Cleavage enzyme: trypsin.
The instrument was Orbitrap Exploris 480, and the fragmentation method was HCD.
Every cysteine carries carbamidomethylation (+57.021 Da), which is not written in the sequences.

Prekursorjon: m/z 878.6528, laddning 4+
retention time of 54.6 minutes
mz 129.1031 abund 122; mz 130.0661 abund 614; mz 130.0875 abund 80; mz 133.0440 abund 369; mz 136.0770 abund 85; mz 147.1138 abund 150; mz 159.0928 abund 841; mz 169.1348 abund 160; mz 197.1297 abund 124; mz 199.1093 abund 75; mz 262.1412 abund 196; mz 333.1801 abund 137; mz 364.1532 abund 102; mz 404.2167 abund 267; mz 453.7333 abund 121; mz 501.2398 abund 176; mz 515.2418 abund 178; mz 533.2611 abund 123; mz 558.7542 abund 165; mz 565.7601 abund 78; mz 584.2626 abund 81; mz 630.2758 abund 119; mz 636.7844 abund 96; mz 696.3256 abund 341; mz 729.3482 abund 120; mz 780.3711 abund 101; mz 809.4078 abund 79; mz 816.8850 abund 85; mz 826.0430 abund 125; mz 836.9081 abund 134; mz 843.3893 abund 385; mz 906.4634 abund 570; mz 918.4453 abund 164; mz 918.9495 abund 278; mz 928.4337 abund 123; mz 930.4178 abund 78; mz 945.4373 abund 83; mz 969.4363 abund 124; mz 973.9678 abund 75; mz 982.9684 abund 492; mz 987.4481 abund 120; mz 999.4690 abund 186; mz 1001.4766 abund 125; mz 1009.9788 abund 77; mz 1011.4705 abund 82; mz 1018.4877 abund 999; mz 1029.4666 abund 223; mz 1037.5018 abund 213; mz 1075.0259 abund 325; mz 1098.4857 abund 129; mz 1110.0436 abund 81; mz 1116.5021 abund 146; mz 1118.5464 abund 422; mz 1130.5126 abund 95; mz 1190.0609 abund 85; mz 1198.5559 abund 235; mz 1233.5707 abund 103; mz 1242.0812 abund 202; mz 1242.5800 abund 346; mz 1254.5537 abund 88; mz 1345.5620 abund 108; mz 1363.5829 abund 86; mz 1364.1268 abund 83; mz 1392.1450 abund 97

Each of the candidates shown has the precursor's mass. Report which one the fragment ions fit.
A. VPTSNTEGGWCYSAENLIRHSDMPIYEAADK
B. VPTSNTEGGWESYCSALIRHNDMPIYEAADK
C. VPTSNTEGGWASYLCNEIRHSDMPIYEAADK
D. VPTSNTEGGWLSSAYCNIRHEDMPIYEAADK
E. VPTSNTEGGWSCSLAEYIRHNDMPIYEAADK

Answer: E, VPTSNTEGGWSCSLAEYIRHNDMPIYEAADK. Ion types: b and y; matched: 18 for A, 19 for B, 17 for C, 18 for D and 27 for E.

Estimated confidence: probable
Peak labels: 147.1138 is y1, 262.1412 is y2, 333.1801 is y3, 404.2167 is y4, 533.2611 is y5, 696.3256 is y6, 809.4078 is y7, 906.4634 is y8, 453.7333 is y8 2+, 1037.5018 is y9, 780.3711 is y13 2+, 836.9081 is y14 2+, 918.4453 is y15 2+, 982.9684 is y16 2+, 1018.4877 is y17 2+, 1075.0259 is y18 2+, 1118.5464 is y19 2+, 1198.5559 is y20 2+, 1242.0812 is y21 2+, 1392.1450 is y24 2+, 928.4337 is y24 3+, 197.1297 is b2, 729.3482 is b7, 843.3893 is b9, 1029.4666 is b10, 1116.5021 is b11, 1363.5829 is b13, 129.1031 is y1-H2O, 130.0875 is y1-NH3, 973.9678 is y16-H2O 2+, 1009.9788 is y17-NH3 2+, 1110.0436 is y19-NH3 2+, 1190.0609 is y20-NH3 2+, 1233.5707 is y21-NH3 2+, 1011.4705 is b10-H2O, 1098.4857 is b11-H2O, 1345.5620 is b13-H2O, 169.1348 is a2, 1001.4766 is a10, 199.1093 is int. PT, 364.1532 is int. AEY, 630.2758 is int. PTSNTE, 133.0440 is imm. C(cam), 136.0770 is imm. Y, 159.0928 is imm. W, 918.9495 is y15 2+ isotope, 1242.5800 is y21 2+ isotope